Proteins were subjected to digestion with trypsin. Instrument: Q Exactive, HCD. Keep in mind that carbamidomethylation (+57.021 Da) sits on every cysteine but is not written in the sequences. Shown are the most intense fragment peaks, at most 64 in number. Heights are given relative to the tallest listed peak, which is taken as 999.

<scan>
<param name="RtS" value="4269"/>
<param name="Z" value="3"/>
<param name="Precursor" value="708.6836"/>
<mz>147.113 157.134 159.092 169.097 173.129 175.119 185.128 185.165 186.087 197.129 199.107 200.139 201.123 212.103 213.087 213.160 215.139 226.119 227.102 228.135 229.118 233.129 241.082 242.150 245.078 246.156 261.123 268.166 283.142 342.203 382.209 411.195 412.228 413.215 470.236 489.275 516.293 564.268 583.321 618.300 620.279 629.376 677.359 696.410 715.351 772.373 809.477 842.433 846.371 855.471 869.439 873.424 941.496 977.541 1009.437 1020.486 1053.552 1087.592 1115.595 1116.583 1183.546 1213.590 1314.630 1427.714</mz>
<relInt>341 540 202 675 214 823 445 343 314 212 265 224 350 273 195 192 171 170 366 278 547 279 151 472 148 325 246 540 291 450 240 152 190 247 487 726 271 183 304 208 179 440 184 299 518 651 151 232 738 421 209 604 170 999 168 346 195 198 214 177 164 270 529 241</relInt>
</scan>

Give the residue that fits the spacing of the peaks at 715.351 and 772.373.
The peaks are 57.022 apart, matching glycine (G) with residue mass 57.021.

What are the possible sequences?
VQKEDIEVYFTGPGWEAR
ID confidence: 0.99

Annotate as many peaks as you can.
y1 = 175.119 | y2 = 246.156 | y5 = 618.300 | y6 = 715.351 | y7 = 772.373 | y8 = 873.424 | y9 = 1020.486 | y10 = 1183.546 | b2 = 228.135 | b7 = 842.433 | b8 = 941.496 | a2 = 200.139 | int(GPG) = 212.103 | int(IEV) = 342.203 | immonium W = 159.092

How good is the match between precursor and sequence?
By calculation the m/z is 708.6847, which means an error of -1.6 ppm.